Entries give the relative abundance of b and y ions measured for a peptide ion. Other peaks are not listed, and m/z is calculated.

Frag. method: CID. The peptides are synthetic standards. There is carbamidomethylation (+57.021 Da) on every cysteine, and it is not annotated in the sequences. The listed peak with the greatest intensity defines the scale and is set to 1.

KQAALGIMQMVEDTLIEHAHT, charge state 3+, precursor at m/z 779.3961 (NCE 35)
BEGIN PEAKS
233.11; 0.04 y4++
257.12; 0.05 y2
257.16; 0.05 b2
285.17; 0.01 b6++
328.16; 0.10 y3
328.20; 0.10 b3
354.18; 0.03 y6++
399.24; 0.07 b4
407.24; 0.04 b8++
461.24; 0.08 y8++
465.22; 0.10 y4
471.27; 0.05 b9++
512.32; 0.14 b5
536.79; 0.09 b10++
569.34; 0.10 b6
583.28; 0.08 y10++
586.32; 0.08 b11++
594.26; 0.25 y5
632.81; 0.16 y11++
650.84; 0.04 b12++
682.42; 0.31 b7
698.33; 0.22 y12++
707.35; 0.56 y6
708.35; 0.34 b13++
758.88; 0.69 b14++
762.36; 1.00 y13++
813.47; 0.12 b8
815.42; 0.14 b15++
820.43; 0.17 y7
884.42; 0.07 y15++
912.93; 0.17 y16++
921.48; 0.13 y8
936.48; 0.09 b17++
941.52; 0.17 b9
969.48; 0.15 y17++
1005.00; 0.25 y18++
1005.01; 0.25 b18++
1036.51; 0.25 y9
1040.51; 0.56 y19++
1040.53; 0.56 b19++
1072.56; 0.10 b10
1104.54; 0.50 y20++
1109.06; 0.12 b20++
1165.55; 0.22 y10
1171.63; 0.06 b11
1264.62; 0.08 y11
1300.68; 0.04 b12
1395.66; 0.05 y12
1415.70; 0.03 b13
1516.75; 0.01 b14
1523.72; 0.01 y13
1654.76; 0.01 y14
END PEAKS

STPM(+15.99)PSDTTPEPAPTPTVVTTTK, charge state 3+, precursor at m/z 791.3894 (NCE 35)
BEGIN PEAKS
275.17; 0.01 y5++
349.21; 0.01 y3
423.75; 0.05 y8++
433.18; 0.11 b4
450.26; 0.01 y4
474.27; 0.01 y9++
522.80; 0.60 y10++
530.23; 0.01 b5
549.32; 0.04 y5
558.32; 0.01 y11++
606.85; 1.00 y12++
617.26; 0.02 b6
648.39; 0.01 y6
671.37; 0.01 y13++
719.89; 0.61 y14++
732.29; 0.03 b7
749.44; 0.02 y7
770.42; 0.30 y15++
820.94; 0.05 y16++
833.33; 0.04 b8
846.49; 0.18 y8
878.45; 0.03 y17++
921.97; 0.01 y18++
934.38; 0.10 b9
947.54; 0.02 y9
970.50; 0.27 y19++
1031.44; 0.01 b10
1044.01; 0.01 y20++
1044.59; 0.59 y10
1092.54; 0.08 y21++
1115.63; 0.03 y11
1160.48; 0.15 b11
1212.68; 0.21 y12
1257.53; 0.01 b12
1328.57; 0.12 b13
1341.73; 0.01 y13
1438.78; 0.01 y14
1526.67; 0.01 b15
END PEAKS

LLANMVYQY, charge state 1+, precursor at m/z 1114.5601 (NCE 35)
BEGIN PEAKS
310.14; 0.01 y2
412.26; 0.03 b4
473.20; 0.09 y3
543.30; 0.13 b5
572.27; 0.05 y4
642.36; 0.57 b6
703.31; 0.09 y5
805.43; 0.44 b7
817.35; 0.17 y6
888.39; 0.25 y7
933.49; 1.00 b8
1001.48; 0.01 y8
END PEAKS